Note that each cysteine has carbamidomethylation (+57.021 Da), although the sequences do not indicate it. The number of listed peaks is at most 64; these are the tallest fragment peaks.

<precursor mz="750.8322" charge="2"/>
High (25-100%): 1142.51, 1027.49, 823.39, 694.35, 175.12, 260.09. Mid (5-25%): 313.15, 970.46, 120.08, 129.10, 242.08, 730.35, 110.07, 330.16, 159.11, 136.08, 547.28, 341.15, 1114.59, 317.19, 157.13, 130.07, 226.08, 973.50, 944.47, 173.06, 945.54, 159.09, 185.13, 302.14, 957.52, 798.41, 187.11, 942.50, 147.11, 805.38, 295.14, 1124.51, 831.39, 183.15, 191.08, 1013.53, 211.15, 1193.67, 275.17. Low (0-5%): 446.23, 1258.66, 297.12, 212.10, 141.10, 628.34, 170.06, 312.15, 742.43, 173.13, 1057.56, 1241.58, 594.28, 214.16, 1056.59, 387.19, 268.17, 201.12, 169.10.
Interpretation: GDSVN(deam)GFEFTEAAR - 99%
Molecular formula: C64H93N17O25; Calculated mass: 1499.6529 Da; Mass error: -2.0 ppm; Protein match: Phospho-2-dehydro-3-deoxyheptonate aldolase (aroH2, A0ABY3Z8L0); Location: 138-151; Neutral mass: 1499.650 Da; Stretches of unproven order: G1-D2
Matched peaks: 120.08: imm F, 159.11: SV-CO internal, 169.10: SV-H2O internal, 173.06: b2, 175.12: y1, 187.11: SV internal, 242.08: b3-H2O, 260.09: b3, 302.14: DSV internal, 317.19: y3, 341.15: b4-H2O, 446.23: y4, 547.28: y5, 694.35: y6, 805.38: y7-H2O, 823.39: y7, 970.46: y8, 1027.49: y9, 1124.51: y10-H2O, 1142.51: y10, 1241.58: y11

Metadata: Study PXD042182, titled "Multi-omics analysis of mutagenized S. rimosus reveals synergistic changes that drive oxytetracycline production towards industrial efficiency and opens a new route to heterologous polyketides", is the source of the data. The biological material was derived from Streptomyces rimosus subsp. rimosus. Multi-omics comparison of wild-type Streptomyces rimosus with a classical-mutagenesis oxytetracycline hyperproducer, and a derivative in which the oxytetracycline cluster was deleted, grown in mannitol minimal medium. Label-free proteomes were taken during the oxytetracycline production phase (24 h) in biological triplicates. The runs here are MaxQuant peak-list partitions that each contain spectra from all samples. Experimental condition: material: cells. Protease used: trypsin. Recorded on Q Exactive HF. The software merged each recognised isotope cluster into one peak at charge 1.